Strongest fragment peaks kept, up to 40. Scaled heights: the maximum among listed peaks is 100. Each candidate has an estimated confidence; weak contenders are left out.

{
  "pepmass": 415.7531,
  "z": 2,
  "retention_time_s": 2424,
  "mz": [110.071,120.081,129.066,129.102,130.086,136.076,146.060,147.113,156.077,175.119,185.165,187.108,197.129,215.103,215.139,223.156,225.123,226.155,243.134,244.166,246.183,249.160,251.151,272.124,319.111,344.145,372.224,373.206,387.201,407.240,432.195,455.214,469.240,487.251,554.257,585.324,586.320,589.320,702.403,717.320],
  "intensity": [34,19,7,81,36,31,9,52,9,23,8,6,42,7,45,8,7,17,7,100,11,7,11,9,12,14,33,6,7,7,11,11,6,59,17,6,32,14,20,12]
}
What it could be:
1. KIDDIVK: 65%
2. KLDDIVK: 30%
Leucine and isoleucine cannot be told apart here.
Precursor neutral mass: 829.492 Da
Marked peaks, assuming the first:
* 129.10 = y1-H2O
* 130.09 = y1-NH3
* 147.11 = y1
* 246.18 = y2
* 407.24 = precursor-NH3++
* 455.21 = b4-NH3
* 585.32 = b5
* 589.32 = y5
* 702.40 = y6

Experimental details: The peptides come from proteins digested with trypsin. MS instrument: Orbitrap Exploris 480 | fragmentation: HCD.